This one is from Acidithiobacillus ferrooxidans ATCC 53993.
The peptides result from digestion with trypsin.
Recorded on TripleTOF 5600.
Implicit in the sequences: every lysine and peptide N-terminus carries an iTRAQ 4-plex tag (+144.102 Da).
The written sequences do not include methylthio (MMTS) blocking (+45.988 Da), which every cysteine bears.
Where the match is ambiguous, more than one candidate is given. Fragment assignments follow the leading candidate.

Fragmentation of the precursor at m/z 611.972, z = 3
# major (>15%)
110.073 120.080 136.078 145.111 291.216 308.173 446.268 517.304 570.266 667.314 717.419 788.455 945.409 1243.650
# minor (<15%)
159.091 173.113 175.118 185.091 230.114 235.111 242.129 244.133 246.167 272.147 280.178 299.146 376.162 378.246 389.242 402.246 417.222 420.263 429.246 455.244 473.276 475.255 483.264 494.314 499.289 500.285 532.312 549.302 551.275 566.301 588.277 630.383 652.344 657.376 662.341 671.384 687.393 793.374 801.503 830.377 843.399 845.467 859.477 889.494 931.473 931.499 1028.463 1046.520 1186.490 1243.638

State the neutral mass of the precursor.
Computed: 1832.894 Da. Method: (m/z − 1.00728) × 3.

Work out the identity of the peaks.
- y1 +R, 175.12
- y3 +TL, 389.24
- y4 +G, 446.27
- y5 +A, 517.30
- y6 +L, 630.38
- y7 +S, 717.42
- y8 +A, 788.46
- y9 +T, 889.49
- b1 +Y, 308.17
- b2 +F, 455.24
- b3 +D, 570.27
- b4 +P, 667.31
- b5 +Y, 830.38
- b6 +D, 945.41
- y4-NH3, 429.25
- y5-H2O, 499.29
- y5-NH3, 500.29
- b7-H2O, 1028.46
- b9-H2O, 1186.49
- a1, 280.18
- imm(F), 120.08
- imm(Y), 136.08

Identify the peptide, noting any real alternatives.
YFDPYDTASLAGTLR
Probability correct: 0.99

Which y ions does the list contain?
y1, y3, y4, y5, y6, y7, y8 and y9.

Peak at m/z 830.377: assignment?
Ion b5 is the peak at m/z 830.377: the first 5 residues (YFDPY), charge 1+.

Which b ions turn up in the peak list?
b1, b2, b3, b4, b5 and b6.

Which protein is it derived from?
Glycosyltransferase family 1 protein (DN052_11295, A0A2W1K313), residues 462 to 476.